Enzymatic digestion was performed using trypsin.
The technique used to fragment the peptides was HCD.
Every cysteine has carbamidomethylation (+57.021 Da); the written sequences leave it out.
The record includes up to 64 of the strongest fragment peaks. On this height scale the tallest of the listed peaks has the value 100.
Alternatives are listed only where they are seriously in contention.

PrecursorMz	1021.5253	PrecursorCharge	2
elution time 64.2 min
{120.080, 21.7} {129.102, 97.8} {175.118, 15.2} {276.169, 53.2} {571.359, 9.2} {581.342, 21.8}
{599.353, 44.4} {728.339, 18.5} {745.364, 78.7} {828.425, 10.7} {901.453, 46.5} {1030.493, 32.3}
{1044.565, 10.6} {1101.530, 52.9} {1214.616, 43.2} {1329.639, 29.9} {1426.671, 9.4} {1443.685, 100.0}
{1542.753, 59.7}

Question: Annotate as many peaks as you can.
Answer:
175.12  y1
745.36  y5
901.45  y7
1030.49  y8
1101.53  y9
1214.62  y10
1329.64  y11
1443.69  y12
1542.75  y13
599.35  b5
828.43  b7
728.34  y5-NH3
1426.67  y12-NH3
581.34  b5-H2O
571.36  a5
276.17  FK internal
120.08  Imm-F

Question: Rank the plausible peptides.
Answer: (pyro)-QIFKVNDLAEGVPYYFR
How sure: 99%

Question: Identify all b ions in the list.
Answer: b5 and b7.

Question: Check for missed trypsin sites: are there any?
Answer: 1, on the C-terminal side of K4.